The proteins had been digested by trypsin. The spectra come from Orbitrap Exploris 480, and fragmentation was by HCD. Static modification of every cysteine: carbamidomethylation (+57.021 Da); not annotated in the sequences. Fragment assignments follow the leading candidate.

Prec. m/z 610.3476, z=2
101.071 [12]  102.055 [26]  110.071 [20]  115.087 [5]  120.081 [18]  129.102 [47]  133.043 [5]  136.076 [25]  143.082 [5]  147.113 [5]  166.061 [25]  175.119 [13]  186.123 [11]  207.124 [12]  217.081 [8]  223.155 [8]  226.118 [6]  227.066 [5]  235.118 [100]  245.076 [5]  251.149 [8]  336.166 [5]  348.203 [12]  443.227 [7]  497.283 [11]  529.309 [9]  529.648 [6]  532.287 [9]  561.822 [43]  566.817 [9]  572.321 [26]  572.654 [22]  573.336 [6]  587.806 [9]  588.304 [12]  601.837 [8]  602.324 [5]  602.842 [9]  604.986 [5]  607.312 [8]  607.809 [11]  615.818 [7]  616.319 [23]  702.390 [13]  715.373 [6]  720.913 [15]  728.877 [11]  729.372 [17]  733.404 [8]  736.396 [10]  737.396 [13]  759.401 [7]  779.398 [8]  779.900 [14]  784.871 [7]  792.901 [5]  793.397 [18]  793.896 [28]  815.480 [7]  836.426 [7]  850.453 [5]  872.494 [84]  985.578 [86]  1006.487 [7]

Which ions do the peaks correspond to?
m/z 175.119: y1
m/z 702.390: y6
m/z 815.480: y7
m/z 872.494: y8
m/z 985.578: y9
m/z 561.822: y10++
m/z 235.118: b2
m/z 348.203: b3
m/z 207.124: a2
m/z 601.837: prec-NH3++
m/z 110.071: Imm-H

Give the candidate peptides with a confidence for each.
* PHIGINVNSIR (confidence 99%)